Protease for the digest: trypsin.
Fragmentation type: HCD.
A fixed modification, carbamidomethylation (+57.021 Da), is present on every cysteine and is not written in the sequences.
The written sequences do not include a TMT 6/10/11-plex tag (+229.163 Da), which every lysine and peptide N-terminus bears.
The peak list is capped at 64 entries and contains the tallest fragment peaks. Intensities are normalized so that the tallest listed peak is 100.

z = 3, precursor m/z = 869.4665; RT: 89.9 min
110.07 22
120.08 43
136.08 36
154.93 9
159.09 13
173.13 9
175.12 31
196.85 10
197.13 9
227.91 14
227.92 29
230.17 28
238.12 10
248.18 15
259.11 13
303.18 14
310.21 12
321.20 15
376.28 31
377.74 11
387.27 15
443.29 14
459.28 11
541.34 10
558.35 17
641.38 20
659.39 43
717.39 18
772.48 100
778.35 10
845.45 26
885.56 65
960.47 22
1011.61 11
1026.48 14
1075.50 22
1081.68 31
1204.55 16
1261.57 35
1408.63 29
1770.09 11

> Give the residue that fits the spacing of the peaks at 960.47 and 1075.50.
The observed gap, 115.03, agrees with the residue mass of aspartate (D), 115.03.

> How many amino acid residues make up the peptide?
21 residues long.

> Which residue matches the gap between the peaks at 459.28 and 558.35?
Subtraction gives 99.07, which matches the residue mass of valine (V) (99.07).

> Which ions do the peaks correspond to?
[(175.12, "y1"), (387.27, "y3"), (717.39, "y6"), (845.45, "y7"), (960.47, "y8"), (1075.50, "y9"), (1204.55, "y10"), (1261.57, "y11"), (1408.63, "y12"), (459.28, "b2"), (558.35, "b3"), (659.39, "b4"), (772.48, "b5"), (885.56, "b6"), (641.38, "b4-H2O"), (1081.68, "b8-H2O"), (120.08, "imm(F)"), (230.17, "tag ion")]

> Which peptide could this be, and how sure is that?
{"QTVTLLLTVFGEDDQSQDVLR": "99%"}

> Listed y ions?
y1, y3, y6, y7, y8, y9, y10, y11 and y12.

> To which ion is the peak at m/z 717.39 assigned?
It is y6 at m/z 717.39: the last 6 residues (SQDVLR), charge 1+.

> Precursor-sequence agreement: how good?
The expected m/z is 869.4673, making the error -1.0 ppm.